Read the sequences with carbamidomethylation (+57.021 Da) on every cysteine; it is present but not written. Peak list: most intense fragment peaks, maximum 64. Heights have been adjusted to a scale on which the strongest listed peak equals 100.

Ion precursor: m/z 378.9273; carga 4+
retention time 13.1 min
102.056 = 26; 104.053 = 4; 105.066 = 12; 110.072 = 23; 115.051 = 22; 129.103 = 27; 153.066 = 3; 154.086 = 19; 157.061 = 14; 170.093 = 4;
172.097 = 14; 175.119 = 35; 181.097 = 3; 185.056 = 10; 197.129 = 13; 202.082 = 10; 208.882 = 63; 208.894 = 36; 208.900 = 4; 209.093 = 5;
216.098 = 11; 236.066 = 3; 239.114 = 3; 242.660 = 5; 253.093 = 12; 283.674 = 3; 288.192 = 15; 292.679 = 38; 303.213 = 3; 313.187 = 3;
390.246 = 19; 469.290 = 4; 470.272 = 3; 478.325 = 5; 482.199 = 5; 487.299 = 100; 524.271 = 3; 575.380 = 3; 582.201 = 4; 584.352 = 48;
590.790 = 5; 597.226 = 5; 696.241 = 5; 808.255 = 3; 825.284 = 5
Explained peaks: 175.119 y1 +R | 303.213 y2 +K | 390.246 y3 +S | 487.299 y4 +P | 584.352 y5 +P | 292.679 y5(2+) | 590.790 y10(2+) | 202.082 b2 +SN | 469.290 y4-18 | 470.272 y4-17 | 283.674 y5-18(2+) | 524.271 y9-18(2+) | 185.056 b2-17 | 597.226 b11-17(2+) | 216.098 internal TN | 239.114 internal HT | 253.093 internal DH | 313.187 internal PSK | 482.199 internal HTNE | 102.056 imm. E | 104.053 imm. M | 110.072 imm. H
Peptide candidates:
  SNMDHTNEPPSKR | very high, 99%
PTMs: none; Monoisotopic mass: 1511.6787 Da; Error: +0.9 ppm; Matched intensity: 57%; Bonds covered: 7 of 12; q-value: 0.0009; Measured neutral mass: 1511.680 Da; Order taken from the database: S1-N2, D4-E8

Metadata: Sample: Macrostomum lignano. Proteins were subjected to digestion with trypsin. MS/MS on Q Exactive, fragmentation by HCD.